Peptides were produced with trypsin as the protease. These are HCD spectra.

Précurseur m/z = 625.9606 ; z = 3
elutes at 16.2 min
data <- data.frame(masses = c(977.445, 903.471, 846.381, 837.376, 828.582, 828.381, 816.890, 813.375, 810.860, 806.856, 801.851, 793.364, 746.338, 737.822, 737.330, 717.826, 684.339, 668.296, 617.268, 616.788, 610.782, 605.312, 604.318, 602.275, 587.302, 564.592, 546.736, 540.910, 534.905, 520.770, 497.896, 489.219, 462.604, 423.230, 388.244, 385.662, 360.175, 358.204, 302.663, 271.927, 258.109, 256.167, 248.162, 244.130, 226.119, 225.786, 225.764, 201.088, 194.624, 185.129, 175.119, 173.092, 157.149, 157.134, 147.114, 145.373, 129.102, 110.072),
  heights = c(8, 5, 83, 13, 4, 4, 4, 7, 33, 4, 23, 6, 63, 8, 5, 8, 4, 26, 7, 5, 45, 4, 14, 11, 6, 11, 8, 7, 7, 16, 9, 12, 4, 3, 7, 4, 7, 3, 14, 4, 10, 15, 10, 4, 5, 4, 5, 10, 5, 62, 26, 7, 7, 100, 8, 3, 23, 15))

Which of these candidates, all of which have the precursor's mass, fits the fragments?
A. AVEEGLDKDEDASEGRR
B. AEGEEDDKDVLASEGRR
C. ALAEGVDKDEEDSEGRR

Answer: C
The b and y ion matches total 5 for A, 7 for B and 17 for C.

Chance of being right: 99%
Annotation:
ion	m/z
y1+	175.119
y3+	388.244
y3++	194.624
y5+	604.318
y5++	302.663
y6++	360.175
y8+	977.445
y8++	489.219
y9++	546.736
y10++	610.782
y11++	668.296
y12++	717.826
y13++	746.338
y14++	810.860
y14+++	540.910
y15++	846.381
y15+++	564.592
b2+	185.129
b3+	256.167
y10-NH3++	602.275
y13-H2O++	737.330
y13-NH3++	737.822
y14-H2O++	801.851
y15-H2O++	837.376
a2+	157.134
internal AE-CO	173.092
internal AE	201.088
internal DK	244.130
internal AEG	258.109